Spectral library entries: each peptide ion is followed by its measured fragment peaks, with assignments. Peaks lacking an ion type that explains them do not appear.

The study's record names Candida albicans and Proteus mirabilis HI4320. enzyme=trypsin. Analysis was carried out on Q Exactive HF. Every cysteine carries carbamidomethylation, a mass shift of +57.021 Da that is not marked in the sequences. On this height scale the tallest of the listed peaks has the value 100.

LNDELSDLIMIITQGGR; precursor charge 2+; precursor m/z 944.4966
Mz=175.119 RelativeIntensity=22.2 id=y_1
Mz=211.108 RelativeIntensity=14.3 id=b_2-NH3
Mz=228.134 RelativeIntensity=34.4 id=b_2
Mz=230.077 RelativeIntensity=31.6 id=int. ND
Mz=245.078 RelativeIntensity=28.1 id=int. DE
Mz=289.161 RelativeIntensity=22.6 id=y_3
Mz=298.139 RelativeIntensity=14.2 id=int. LSD-H2O
Mz=316.150 RelativeIntensity=21.3 id=int. LSD
Mz=343.159 RelativeIntensity=42.1 id=b_3
Mz=359.120 RelativeIntensity=42.8 id=int. NDE
Mz=417.219 RelativeIntensity=19.8 id=y_4
Mz=455.177 RelativeIntensity=18.9 id=b_4-NH3
Mz=472.203 RelativeIntensity=32.5 id=b_4
Mz=518.269 RelativeIntensity=57.7 id=y_5
Mz=631.354 RelativeIntensity=75.5 id=y_6
Mz=744.441 RelativeIntensity=42.6 id=y_7
Mz=875.475 RelativeIntensity=100.0 id=y_8
Mz=988.569 RelativeIntensity=58.7 id=y_9
Mz=1101.640 RelativeIntensity=32.7 id=y_10
Mz=1216.679 RelativeIntensity=27.8 id=y_11
Mz=1303.708 RelativeIntensity=61.6 id=y_12
Mz=1416.773 RelativeIntensity=16.7 id=y_13
Estimated probability: 0.99

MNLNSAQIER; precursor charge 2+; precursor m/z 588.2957
Mz=158.092 RelativeIntensity=26.0 id=y_1-NH3
Mz=175.119 RelativeIntensity=100.0 id=y_1
Mz=229.062 RelativeIntensity=9.9 id=b_2-NH3
Mz=246.091 RelativeIntensity=27.6 id=b_2
Mz=297.153 RelativeIntensity=10.0 id=int. LNS-H2O
Mz=304.160 RelativeIntensity=6.8 id=y_2
Mz=315.165 RelativeIntensity=8.2 id=int. LNS
Mz=386.200 RelativeIntensity=7.0 id=int. LNSA
Mz=429.205 RelativeIntensity=6.5 id=int. NLNS
Mz=616.333 RelativeIntensity=11.1 id=y_5
Mz=703.368 RelativeIntensity=20.5 id=y_6
Mz=817.411 RelativeIntensity=22.4 id=y_7
Mz=930.485 RelativeIntensity=13.3 id=y_8
Estimated probability: 0.99